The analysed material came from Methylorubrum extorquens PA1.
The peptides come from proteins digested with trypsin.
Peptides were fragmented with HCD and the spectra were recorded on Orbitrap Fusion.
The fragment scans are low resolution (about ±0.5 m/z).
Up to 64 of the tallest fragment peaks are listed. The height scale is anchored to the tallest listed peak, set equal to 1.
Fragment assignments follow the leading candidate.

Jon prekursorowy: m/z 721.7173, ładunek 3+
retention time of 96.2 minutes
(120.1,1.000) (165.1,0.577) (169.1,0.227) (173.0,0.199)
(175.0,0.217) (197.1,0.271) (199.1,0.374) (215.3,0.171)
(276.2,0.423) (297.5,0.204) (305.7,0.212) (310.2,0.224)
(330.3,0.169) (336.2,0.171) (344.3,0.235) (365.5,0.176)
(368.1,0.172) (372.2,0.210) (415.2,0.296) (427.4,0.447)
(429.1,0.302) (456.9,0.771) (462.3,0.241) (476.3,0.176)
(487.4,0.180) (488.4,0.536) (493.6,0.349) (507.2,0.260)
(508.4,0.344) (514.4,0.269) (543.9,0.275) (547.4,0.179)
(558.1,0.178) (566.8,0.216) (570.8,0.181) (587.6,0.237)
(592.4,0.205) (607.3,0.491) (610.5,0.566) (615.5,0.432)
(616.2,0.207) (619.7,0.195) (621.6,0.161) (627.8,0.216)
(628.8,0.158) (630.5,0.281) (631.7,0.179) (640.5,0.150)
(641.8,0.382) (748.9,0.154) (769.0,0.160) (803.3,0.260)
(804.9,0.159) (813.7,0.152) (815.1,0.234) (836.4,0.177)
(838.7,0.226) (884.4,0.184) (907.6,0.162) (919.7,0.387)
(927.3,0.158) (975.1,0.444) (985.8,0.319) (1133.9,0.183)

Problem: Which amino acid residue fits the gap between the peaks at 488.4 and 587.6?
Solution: Delta = 99.2; match: valine (V) (residue mass 99.1).

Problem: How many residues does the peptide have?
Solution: The peptide has 19 residues.

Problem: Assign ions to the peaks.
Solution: y1+ = 175.0 | y4+ = 488.4 | y5+ = 587.6 | y7+ = 803.3 | y11++ = 615.5 | b2+ = 276.2 | b15++ = 838.7 | b10-H2O++ or y10-H2O++ = 558.1 | b10++ or y10++ = 566.8 | F immonium = 120.1

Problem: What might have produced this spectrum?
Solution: FQPVFVSEPTVEDTVSILR 99%

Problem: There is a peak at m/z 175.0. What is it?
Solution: m/z 175.0 is y1+: the last residue (R), charge 1+.

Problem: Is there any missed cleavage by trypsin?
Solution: None.

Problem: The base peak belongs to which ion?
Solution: At m/z 120.1: F immonium, corresponding to the immonium ion of phenylalanine.